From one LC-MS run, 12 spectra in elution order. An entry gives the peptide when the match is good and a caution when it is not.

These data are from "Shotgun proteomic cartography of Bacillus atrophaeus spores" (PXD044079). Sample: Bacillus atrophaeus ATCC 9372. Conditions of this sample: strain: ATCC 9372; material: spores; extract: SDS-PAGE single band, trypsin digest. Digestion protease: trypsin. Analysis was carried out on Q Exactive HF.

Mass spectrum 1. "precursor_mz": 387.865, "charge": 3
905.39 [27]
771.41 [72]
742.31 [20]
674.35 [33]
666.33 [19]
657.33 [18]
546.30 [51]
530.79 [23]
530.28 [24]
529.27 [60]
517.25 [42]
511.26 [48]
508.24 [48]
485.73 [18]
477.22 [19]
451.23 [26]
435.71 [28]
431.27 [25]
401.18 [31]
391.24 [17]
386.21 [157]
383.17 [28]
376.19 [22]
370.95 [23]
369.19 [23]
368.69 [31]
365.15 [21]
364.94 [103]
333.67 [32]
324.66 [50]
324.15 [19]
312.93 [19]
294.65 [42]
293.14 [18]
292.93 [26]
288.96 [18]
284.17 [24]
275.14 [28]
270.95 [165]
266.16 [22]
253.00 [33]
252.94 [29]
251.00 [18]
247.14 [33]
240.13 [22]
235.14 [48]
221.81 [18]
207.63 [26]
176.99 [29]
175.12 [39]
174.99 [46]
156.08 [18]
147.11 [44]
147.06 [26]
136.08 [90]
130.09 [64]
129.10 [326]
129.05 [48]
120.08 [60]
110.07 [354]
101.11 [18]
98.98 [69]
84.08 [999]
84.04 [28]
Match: KYGFHGTSHK (confidence 99%)
Ions assigned: imm K-NH3 at 84.08; a1+ at 101.11; imm H at 110.07; imm F at 120.08; y1-H2O+ at 129.10; y1-NH3+ at 130.09; imm Y at 136.08; y1+ at 147.11; y2-H2O+ at 266.16; b2-NH3+ at 275.14; y2+ at 284.17; y6-H2O++ at 324.66; y6++ at 333.67; internal-HGTS at 383.17; y8++ at 435.71; b9++ at 508.24; y5-H2O+ at 511.26; y9++ at 517.25; y5+ at 529.27; y6+ at 666.33

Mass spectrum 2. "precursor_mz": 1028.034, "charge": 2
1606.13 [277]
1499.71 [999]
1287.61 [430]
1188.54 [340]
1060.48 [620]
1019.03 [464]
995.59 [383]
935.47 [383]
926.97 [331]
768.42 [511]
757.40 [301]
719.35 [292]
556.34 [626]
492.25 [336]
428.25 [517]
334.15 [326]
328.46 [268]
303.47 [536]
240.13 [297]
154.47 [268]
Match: GKLEKPDVKPEDVETGEGK (confidence 90%)
Ions assigned: b4+ at 428.25; b5+ at 556.34; y7+ at 719.35; b7+ at 768.42; y17-NH3++ at 926.97; y17++ at 935.47; b9+ at 995.59; prec-H2O++ at 1019.03; y10+ at 1060.48; y14+ at 1499.71

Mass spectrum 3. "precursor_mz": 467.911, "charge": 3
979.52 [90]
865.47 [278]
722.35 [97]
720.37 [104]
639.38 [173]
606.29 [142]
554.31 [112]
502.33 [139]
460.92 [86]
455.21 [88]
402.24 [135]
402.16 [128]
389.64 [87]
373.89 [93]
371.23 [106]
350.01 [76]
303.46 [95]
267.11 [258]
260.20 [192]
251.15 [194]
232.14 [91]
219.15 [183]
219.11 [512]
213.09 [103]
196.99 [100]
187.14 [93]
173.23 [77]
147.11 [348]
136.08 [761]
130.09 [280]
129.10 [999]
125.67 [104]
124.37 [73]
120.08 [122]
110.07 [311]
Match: YMKNPEHIEIK (confidence 99%)
Ions assigned: imm H at 110.07; y1-H2O+ at 129.10; y1-NH3+ at 130.09; imm Y at 136.08; y1+ at 147.11; internal-HI at 251.15; y2+ at 260.20; a2+ at 267.11; y3-H2O+ at 371.23; y4+ at 502.33; y9++ at 554.31; y5+ at 639.38; y7+ at 865.47; y8+ at 979.52

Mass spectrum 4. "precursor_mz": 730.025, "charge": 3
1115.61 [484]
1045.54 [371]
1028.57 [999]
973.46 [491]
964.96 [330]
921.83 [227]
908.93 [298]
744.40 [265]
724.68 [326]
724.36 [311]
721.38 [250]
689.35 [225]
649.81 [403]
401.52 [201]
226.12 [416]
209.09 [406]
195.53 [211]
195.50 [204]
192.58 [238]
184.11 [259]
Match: NKESNESFHSPALSQANTVK (confidence 60%)
Ions assigned: b2-NH3+ at 226.12; prec-NH3+++ at 724.36; y18-NH3++ at 964.96; y18++ at 973.46; y10+ at 1028.57; y11+ at 1115.61

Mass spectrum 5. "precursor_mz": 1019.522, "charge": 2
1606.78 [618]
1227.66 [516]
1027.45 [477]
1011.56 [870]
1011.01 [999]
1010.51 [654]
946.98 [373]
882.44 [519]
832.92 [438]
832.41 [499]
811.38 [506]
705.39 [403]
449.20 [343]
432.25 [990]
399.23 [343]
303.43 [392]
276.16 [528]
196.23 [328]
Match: RLEKLEEISESYEGVEK (confidence 90%)
Ions assigned: y2+ at 276.16; b3+ at 399.23; y4+ at 432.25; internal-YEGV at 449.20; y7+ at 811.38; b14++ at 832.41; prec-H2O++ at 1010.51; prec-NH3++ at 1011.01; y9+ at 1027.45; b10+ at 1227.66; b13+ at 1606.78

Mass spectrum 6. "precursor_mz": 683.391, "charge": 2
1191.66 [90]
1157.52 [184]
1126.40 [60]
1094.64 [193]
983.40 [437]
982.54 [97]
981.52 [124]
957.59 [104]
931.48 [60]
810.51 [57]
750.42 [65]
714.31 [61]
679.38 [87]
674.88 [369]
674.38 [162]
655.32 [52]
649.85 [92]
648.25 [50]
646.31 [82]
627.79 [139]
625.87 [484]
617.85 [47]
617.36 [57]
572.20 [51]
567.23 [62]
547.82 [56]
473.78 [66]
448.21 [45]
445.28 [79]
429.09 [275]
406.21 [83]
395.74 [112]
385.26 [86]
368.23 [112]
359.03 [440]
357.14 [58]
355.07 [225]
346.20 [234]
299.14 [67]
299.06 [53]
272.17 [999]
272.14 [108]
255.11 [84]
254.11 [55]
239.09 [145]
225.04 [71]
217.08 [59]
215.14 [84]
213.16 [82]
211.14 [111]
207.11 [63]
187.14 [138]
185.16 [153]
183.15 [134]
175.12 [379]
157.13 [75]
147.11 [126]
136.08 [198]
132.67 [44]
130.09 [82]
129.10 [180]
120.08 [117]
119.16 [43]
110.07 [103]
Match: DRHFQAILPLR (confidence 99%)
Ions assigned: imm H at 110.07; imm F at 120.08; y1+ at 175.12; b2-NH3+ at 255.11; b2+ at 272.14; y3-NH3+ at 368.23; y3+ at 385.26; y9++ at 547.82; y10-NH3++ at 617.36; y10++ at 625.87; prec-H2O++ at 674.38; prec-NH3++ at 674.88; y7+ at 810.51; y8+ at 957.59; b8+ at 981.52; y9+ at 1094.64; b10+ at 1191.66

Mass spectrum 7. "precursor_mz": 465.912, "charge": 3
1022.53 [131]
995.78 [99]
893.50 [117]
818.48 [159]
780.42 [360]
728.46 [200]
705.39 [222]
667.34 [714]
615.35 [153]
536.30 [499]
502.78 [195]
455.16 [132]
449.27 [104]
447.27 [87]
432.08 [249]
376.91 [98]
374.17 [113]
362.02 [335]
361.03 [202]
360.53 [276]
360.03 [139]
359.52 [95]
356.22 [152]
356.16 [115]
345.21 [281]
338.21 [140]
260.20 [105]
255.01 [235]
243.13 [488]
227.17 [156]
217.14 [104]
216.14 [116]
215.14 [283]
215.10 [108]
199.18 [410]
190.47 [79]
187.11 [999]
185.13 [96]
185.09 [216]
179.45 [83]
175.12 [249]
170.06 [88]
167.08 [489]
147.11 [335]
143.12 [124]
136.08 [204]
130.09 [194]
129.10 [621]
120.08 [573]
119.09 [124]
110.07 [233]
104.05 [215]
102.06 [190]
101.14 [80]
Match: EMIELIMSSSKK (confidence 99%)
Ions assigned: a1+ at 102.06; imm M at 104.05; y1-H2O+ at 129.10; y1-NH3+ at 130.09; y1+ at 147.11; y4-H2O++ at 216.14; internal-IEL-H2O at 338.21; y3-NH3+ at 345.21; b3-H2O+ at 356.16; internal-IEL at 356.22; b3+ at 374.17; y8++ at 447.27; y4+ at 449.27; y9-H2O++ at 502.78; y5+ at 536.30; y6+ at 667.34; y7+ at 780.42; y8+ at 893.50

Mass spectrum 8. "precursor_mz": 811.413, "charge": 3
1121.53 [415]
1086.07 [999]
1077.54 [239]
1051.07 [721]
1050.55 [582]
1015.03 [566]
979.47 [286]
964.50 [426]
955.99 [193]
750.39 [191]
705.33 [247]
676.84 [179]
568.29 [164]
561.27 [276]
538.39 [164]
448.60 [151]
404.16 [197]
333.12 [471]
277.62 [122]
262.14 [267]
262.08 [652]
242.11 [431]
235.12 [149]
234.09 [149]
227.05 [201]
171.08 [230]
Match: TC(+57.02)AATNTTLHLIRPLGFSTDDK (confidence 90%)
Ions assigned: a2+ at 234.09; b2+ at 262.08; y2+ at 262.14; b3+ at 333.12; b4+ at 404.16; y10++ at 568.29; y17-NH3++ at 955.99; y17++ at 964.50; y9+ at 979.47; y18++ at 1015.03; y19++ at 1050.55; b20-NH3++ at 1077.54; y20++ at 1086.07

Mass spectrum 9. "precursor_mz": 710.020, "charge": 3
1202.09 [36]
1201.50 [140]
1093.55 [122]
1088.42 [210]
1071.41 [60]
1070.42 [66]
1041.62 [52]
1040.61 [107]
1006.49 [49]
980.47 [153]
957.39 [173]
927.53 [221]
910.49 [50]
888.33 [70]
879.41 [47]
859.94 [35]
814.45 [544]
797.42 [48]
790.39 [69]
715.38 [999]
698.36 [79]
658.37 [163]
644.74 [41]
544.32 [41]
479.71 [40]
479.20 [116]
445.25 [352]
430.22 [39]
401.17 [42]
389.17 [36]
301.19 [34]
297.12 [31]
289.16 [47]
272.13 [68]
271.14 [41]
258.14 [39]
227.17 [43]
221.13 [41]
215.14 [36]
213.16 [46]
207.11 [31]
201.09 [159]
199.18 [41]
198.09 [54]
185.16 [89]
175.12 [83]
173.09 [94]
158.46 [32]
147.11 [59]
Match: AEAEGEGQQGMLLVGNVGVNR (confidence 99%)
Ions assigned: a2+ at 173.09; y1+ at 175.12; internal-LV-CO at 185.16; internal-LL-CO at 199.18; b2+ at 201.09; internal-LV at 213.16; internal-LL at 227.17; internal-VGN at 271.14; b3+ at 272.13; y2+ at 289.16; b4+ at 401.17; y4+ at 445.25; y5+ at 544.32; y6+ at 658.37; y7-NH3+ at 698.36; y7+ at 715.38; y8-NH3+ at 797.42; y8+ at 814.45; y9+ at 927.53; b10+ at 957.39; y10+ at 1040.61; b11-H2O+ at 1070.42; b11-NH3+ at 1071.41; b11+ at 1088.42; b12+ at 1201.50

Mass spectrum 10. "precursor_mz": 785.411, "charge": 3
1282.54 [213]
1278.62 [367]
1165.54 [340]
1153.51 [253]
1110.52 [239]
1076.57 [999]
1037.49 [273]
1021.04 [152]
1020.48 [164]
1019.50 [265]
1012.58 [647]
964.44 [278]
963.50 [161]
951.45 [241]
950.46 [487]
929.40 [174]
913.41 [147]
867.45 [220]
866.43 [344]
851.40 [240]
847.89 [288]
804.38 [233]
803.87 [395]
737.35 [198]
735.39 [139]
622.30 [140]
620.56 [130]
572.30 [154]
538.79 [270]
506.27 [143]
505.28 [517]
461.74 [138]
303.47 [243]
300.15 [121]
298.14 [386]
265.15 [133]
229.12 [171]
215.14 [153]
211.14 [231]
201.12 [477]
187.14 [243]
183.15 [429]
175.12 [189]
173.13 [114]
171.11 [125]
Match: ITAEAHNNVSQLPLTLM(+15.99)PFNK (confidence 90%)
Ions assigned: a2+ at 187.14; b2+ at 215.14; y4+ at 505.28; y9++ at 538.79; internal-PLTLM(+15.99) at 572.30; b7+ at 737.35; b8+ at 851.40; y7+ at 866.43; b9+ at 950.46; y9-CH4SO+ at 1012.58; b10-H2O+ at 1019.50; b10-NH3+ at 1020.48; b10+ at 1037.49; y9+ at 1076.57; b11+ at 1165.54; b12+ at 1278.62

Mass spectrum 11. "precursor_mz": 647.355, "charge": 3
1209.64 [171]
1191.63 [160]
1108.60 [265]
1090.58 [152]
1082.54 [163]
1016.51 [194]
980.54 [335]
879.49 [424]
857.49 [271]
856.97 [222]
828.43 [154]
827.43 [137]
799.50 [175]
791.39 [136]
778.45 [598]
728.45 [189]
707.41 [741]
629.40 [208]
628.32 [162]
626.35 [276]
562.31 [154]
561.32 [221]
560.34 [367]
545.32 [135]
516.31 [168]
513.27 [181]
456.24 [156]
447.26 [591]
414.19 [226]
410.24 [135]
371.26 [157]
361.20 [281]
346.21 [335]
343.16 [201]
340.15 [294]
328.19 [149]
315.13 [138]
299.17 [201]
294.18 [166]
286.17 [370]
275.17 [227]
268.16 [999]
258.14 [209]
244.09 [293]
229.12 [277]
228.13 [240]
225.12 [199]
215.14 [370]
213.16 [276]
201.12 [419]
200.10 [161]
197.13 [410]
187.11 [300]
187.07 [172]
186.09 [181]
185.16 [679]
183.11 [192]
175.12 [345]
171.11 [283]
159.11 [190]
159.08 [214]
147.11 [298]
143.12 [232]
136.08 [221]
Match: VSVIGAGFTGATTAFLTAQK (confidence 99%)
Ions assigned: y1+ at 147.11; a2+ at 159.11; internal-GAG at 186.09; b2+ at 187.11; y2-NH3+ at 258.14; b3-H2O+ at 268.16; y2+ at 275.17; b3+ at 286.17; internal-IGAG at 299.17; y3+ at 346.21; y4+ at 447.26; y5+ at 560.34; y6+ at 707.41; y7+ at 778.45; y8+ at 879.49; y9+ at 980.54; y11-H2O+ at 1090.58; y11+ at 1108.60; y12-H2O+ at 1191.63; y12+ at 1209.64
Looks chimeric with: EVEEALRESVAVIVQAAK, 3+, precursor 647.69. Ions: b2+ at 229.12; y5+ at 516.31; y6+ at 629.40; y8+ at 799.50; b7+ at 827.43

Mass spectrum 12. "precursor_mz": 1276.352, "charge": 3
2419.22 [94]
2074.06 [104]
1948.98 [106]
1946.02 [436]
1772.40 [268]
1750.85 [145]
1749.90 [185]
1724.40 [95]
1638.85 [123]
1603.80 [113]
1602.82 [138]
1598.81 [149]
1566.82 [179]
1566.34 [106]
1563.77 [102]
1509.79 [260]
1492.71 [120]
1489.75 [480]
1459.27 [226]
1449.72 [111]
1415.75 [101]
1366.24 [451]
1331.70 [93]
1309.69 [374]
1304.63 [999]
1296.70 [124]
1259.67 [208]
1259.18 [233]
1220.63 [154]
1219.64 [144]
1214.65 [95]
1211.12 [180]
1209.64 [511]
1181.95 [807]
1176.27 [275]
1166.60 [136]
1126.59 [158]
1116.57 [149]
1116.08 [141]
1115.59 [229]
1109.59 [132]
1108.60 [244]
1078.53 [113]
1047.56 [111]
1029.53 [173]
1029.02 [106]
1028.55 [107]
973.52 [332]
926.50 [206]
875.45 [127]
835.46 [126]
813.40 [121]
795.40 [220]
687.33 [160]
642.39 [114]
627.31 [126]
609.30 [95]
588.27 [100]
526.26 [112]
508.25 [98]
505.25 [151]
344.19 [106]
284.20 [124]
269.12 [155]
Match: GLLPGNGSLTSVLTVSTGVQPVFIGKPESIIMEQAMR (confidence 99%)
Ions assigned: internal-PGN at 269.12; b3+ at 284.20; internal-PVF at 344.19; y4+ at 505.25; internal-PGNGSL at 526.26; internal-PVFIGK at 642.39; y15++ at 875.45; y17++ at 973.52; y18-H2O++ at 1028.55; y18-NH3++ at 1029.02; y18-NH3++ 13C at 1029.53; y9+ at 1078.53; y20++ at 1115.59; y34+++ at 1181.95; y22++ at 1209.64; y35+++ at 1219.64; y23++ at 1259.18; y11+ at 1304.63; y24++ at 1309.69; y25++ at 1366.24; y26++ at 1415.75; y27++ at 1459.27; y13+ at 1489.75; y28++ at 1509.79; y29++ at 1566.34; y14+ at 1602.82; y15+ at 1749.90; y34++ at 1772.40; y17+ at 1946.02; y18+ at 2074.06